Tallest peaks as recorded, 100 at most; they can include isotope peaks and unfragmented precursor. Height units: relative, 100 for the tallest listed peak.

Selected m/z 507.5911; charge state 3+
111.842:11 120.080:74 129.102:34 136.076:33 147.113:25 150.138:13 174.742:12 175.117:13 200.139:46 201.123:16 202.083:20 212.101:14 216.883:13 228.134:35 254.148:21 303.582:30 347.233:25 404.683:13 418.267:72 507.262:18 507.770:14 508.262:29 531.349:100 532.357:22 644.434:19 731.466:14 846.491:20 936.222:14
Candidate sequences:
  NLNSDMDSILASLK - near certain, 99%
Modifications: none
Elemental formula: C63H109N17O24S
Error: -2.5 ppm
Explained intensity: 55%
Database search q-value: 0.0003
Precursor neutral mass: 1519.751 Da
Residues the ladder does not order: N1-L2, N3-M6, A11-L13
Annotated peaks:
y1-18	129.102
y1	147.113
a2	200.139
y4-17^2	201.123
int. NS	202.083
b2	228.134
y4	418.267
y5	531.349
y5 13C	532.357
y6	644.434
y7	731.466
y8	846.491

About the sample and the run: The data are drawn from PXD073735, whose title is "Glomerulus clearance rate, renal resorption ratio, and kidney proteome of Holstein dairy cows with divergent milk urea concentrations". Sample species: Bos taurus. Conditions of this sample: strain: German Holstein; material: kidney cortex and medulla; medium: total mixed ration, 15% crude protein. Proteins were digested with trypsin. Note that the instrument was Q Exactive HF.